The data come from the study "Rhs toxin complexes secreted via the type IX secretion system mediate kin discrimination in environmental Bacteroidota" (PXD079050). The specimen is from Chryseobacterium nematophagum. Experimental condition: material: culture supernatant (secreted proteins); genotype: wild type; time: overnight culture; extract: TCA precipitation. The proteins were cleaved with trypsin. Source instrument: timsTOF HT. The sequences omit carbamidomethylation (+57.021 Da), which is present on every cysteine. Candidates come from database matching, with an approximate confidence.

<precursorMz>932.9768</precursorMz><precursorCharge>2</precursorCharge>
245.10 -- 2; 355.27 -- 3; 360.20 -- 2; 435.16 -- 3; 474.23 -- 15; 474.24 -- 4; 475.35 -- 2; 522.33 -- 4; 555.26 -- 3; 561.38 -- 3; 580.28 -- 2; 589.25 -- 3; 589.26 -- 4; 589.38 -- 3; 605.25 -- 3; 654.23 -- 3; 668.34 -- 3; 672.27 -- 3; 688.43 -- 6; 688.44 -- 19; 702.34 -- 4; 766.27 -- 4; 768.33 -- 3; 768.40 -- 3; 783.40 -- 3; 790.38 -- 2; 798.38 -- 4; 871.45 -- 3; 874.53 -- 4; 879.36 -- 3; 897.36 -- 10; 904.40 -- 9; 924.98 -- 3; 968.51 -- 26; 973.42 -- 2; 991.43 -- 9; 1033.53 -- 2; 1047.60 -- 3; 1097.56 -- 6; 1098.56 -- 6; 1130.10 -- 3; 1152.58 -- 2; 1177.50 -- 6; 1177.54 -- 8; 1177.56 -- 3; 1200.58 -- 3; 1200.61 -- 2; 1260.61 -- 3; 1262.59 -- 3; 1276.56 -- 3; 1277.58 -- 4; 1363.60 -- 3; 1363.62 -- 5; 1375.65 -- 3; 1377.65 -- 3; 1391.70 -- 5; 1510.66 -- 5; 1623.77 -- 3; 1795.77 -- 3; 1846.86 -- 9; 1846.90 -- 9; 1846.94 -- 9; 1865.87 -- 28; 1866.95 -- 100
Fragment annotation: 474.23 y4, 589.26 y5, 702.34 y6, 904.40 y8, 991.43 y9, 1177.50 y10, 1276.56 y11, 1363.60 y12, 1510.66 y13, 1623.77 y14, 355.27 b3, 589.38 b5, 688.44 b6, 874.53 b7, 1391.70 b12, 973.42 y9-H2O
ID: KILFSVWSSDLDSPDR [99%]
Mods: none | Share of listed intensity explained: 23% | Bond coverage: 10 of 15 | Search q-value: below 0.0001 | Taxon: Chryseobacterium nematophagum | Residues whose order the peaks leave open: K1-I2, S9-D10, S13-R16